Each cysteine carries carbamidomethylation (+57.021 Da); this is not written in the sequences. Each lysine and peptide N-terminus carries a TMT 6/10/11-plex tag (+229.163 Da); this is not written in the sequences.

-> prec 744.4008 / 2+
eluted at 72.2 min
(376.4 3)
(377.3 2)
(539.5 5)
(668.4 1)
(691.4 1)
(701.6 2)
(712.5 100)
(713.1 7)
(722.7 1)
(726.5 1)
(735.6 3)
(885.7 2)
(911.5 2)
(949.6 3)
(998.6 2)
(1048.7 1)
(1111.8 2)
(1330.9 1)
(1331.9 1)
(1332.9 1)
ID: M[Oxidation]LSGWEYK
Confidence: fairly high, 90%
Modifications: oxidation on M1
Precursor mass error: -1.7 ppm
Bonds covered: 5 of 7
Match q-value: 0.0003
Protein: Nebulette (Nebl, B7ZCI2)
Residues: 298-305
Measured neutral mass: 1486.787 Da
Peak assignments:
y_1 376.4
y_2 539.5
y_3 668.4
y_6 998.6
y_7 1111.8
b_6 949.6
prec-H2O 2+ 735.6

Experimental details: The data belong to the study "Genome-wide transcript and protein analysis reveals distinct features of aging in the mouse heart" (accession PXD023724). This one is from Mus musculus. Conditions of this sample: strain: Diversity Outbred; material: heart; mixed in run: 10 mice of ages 6, 12 and 18 months, both sexes. The protease here was trypsin. Which instrument and fragmentation? Orbitrap Fusion and CID. MS2 resolution: low (0.5 m/z tolerance).